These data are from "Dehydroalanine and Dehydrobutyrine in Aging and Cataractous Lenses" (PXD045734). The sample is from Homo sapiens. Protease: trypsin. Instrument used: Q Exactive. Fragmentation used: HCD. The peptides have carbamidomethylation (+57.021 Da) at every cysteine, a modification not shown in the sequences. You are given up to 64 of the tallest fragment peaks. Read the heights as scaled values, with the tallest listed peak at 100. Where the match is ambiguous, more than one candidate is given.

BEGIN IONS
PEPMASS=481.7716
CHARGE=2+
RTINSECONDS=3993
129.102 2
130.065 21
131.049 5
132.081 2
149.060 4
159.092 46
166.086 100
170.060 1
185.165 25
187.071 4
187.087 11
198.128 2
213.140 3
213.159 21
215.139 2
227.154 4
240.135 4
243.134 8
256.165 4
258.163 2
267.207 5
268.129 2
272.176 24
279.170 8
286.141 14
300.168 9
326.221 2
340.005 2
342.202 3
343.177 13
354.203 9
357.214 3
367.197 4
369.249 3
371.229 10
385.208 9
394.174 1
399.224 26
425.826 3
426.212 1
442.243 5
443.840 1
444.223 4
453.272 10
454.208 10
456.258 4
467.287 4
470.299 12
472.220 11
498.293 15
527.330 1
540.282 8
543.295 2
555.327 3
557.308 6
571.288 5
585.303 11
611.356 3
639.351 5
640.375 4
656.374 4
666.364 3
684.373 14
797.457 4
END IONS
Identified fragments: y1 +F 166.086; y2 +I 279.170; b2 +VL 213.159; b3 +E 342.202; b4 +G 399.224; b5 +V 498.293; b6 +W 684.373; b7 +I 797.457; b6-H2O 666.364; a2 185.165; a4 371.229; a5 470.299; a6 656.374; int EG 187.071; int LE-CO 215.139; int LE 243.134; int EGV-H2O 268.129; int EGV 286.141; int GVW 343.177; int GVWI 456.258; int EGVW 472.220; imm(W) 159.092
Sequence: VLEGVWIF
Conf.: very strong, 99%
Share of listed intensity explained: 61%
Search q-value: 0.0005
Protein match: Gamma-crystallin S (CRYGS, P22914)
Organism: Homo sapiens
Residues the ladder does not order: V1-L2